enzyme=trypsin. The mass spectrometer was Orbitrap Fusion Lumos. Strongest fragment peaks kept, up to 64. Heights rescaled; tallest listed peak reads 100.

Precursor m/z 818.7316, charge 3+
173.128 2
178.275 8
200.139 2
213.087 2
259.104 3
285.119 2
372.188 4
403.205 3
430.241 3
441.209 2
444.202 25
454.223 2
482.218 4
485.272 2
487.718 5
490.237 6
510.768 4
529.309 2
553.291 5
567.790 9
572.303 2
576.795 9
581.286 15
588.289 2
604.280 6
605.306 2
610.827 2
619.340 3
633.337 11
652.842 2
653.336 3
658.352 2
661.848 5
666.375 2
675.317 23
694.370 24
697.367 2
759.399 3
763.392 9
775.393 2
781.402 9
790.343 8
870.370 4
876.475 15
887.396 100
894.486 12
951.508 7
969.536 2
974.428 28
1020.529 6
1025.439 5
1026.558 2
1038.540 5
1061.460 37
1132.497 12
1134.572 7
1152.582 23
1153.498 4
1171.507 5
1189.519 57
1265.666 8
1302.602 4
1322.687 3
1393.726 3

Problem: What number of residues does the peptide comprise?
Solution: Residues: 24.

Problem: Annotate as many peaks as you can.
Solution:
* 213.087 = PD internal
* 259.104 = GSN internal
* 372.188 = IGSN internal
* 403.205 = y3
* 444.202 = y8(2+)
* 454.223 = a4
* 482.218 = b4
* 487.718 = y9(2+)
* 490.237 = y4
* 510.768 = b10-18(2+)
* 553.291 = a5
* 567.790 = b11-18(2+)
* 576.795 = b11(2+)
* 581.286 = b5
* 604.280 = y5
* 633.337 = b12(2+)
* 652.842 = b13-18(2+)
* 653.336 = b13-17(2+)
* 661.848 = b13(2+)
* 666.375 = a6
* 675.317 = y6
* 694.370 = b6
* 697.367 = b14(2+)
* 763.392 = b7-18
* 775.393 = b16-18(2+)
* 781.402 = b7
* 790.343 = y7
* 870.370 = y8-17
* 876.475 = b8-18
* 887.396 = y8
* 894.486 = b8
* 951.508 = b9
* 974.428 = y9
* 1020.529 = b10-18
* 1038.540 = b10
* 1061.460 = y10
* 1132.497 = y11
* 1134.572 = b11-18
* 1152.582 = b11
* 1171.507 = y12-18
* 1189.519 = y12
* 1265.666 = b12
* 1302.602 = y13
* 1322.687 = b13
* 1393.726 = b14

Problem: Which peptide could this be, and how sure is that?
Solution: LAC(cam)HVISIGSNIGASSPDANSNNR
ID confidence: 0.99

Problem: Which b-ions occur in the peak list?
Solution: b4, b5, b6, b7, b8, b9, b10, b11, b12, b13 and b14.

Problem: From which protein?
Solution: DNA replication licensing factor MCM6 (MCM6, P53091), residues 455 to 478.